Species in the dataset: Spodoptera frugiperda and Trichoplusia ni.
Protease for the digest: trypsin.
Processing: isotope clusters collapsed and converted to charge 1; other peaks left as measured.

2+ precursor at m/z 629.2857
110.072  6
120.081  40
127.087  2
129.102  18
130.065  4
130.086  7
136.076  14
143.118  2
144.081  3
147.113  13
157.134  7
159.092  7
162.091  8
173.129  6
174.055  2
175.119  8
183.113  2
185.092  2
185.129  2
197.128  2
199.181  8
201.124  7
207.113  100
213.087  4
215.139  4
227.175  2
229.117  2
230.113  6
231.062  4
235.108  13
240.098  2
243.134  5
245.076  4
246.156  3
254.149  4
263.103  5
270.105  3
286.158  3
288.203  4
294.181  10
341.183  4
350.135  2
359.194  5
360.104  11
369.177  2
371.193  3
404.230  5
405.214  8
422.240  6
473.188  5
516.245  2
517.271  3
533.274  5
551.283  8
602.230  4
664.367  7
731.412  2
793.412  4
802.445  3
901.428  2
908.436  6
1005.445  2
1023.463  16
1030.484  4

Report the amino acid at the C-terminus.
Lysine, i.e. K.

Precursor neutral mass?
With 1.00728 as the proton mass, (m/z − 1.00728) × 2 = 1256.557 Da.

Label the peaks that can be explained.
{"y1+ +K": 147.113, "y2+ +F": 294.181, "y3+ +Q": 422.240, "y4+ +E": 551.283, "y5+ +L": 664.367, "y6+ +E": 793.412, "y7+ +D": 908.436, "y8+ +D": 1023.463, "b2+ +SF": 235.108, "b3+ +D": 350.135, "y1-H2O+": 129.102, "y1-NH3+": 130.086, "y3-H2O+": 404.230, "y3-NH3+": 405.214, "y4-H2O+": 533.274, "y8-H2O+": 1005.445, "a2+": 207.113, "int. EL-CO": 215.139, "int. DD": 231.062, "int. EL": 243.134, "int. DE": 245.076, "int. FD": 263.103, "int. DDE": 360.104, "int. LEQ": 371.193, "int. DDEL": 473.188, "F immonium": 120.081}

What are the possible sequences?
- SFDDELEQFK: 99%